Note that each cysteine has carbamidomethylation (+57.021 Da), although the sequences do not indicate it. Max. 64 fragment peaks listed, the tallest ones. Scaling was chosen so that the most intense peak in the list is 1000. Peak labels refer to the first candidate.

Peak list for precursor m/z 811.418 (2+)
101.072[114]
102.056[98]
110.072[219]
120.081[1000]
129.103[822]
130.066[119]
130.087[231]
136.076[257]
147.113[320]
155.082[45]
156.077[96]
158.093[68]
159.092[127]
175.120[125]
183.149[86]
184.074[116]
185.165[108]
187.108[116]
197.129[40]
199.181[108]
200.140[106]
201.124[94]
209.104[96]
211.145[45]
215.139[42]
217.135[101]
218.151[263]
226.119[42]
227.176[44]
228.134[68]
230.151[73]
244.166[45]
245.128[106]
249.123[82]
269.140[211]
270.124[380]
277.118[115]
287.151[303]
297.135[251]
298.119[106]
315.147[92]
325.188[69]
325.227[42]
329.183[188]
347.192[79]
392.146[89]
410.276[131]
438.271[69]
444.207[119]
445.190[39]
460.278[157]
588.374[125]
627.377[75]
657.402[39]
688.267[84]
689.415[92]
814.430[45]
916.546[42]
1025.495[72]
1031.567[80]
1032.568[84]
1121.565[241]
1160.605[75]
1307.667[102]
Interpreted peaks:
y1 147.113
y2 218.151
y3 347.192
y4 460.278
y5 588.374
y6 689.415
y8 916.546
y9 1031.567
y10 1160.605
y11 1307.667
b2 315.147
y1-H2O 129.103
y1-NH3 130.087
y2-H2O 200.140
y2-NH3 201.124
y3-H2O 329.183
b2-H2O 297.135
b2-NH3 298.119
b3-H2O 444.207
b3-NH3 445.190
b5-H2O 688.267
a1 101.072
a2 287.151
int(LT-H2O) 197.129
int(LT) 215.139
int(NL) 228.134
int(TK) 230.151
int(FE-CO) 249.123
int(FE) 277.118
int(FED) 392.146
immonium E 102.056
immonium F 120.081
immonium W 159.092
y9 M+1 1032.568
Plausible peptides:
  QWFEDNLTKLEAK | almost certain
Modifications: none
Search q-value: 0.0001
Source protein: Aha1 domain-containing protein (NCU04087, Q7RWM2)
Residues: 22-34
Species: Neurospora crassa
Neutral mass: 1620.821 Da
Residues whose order the peaks leave open: Q1-W2, N6-L7

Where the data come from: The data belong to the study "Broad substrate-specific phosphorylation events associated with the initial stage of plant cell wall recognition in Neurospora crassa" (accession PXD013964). The origin of the sample is Neurospora crassa. Sample details: strain: FGSC 2489; genotype: wild type; medium: Vogel's salts, pre-grown on 2% sucrose; treatment: D-xylose; dose: 2 mM; time: 2 minute. Protein digestion was performed with trypsin. The instrument in this experiment was Q Exactive.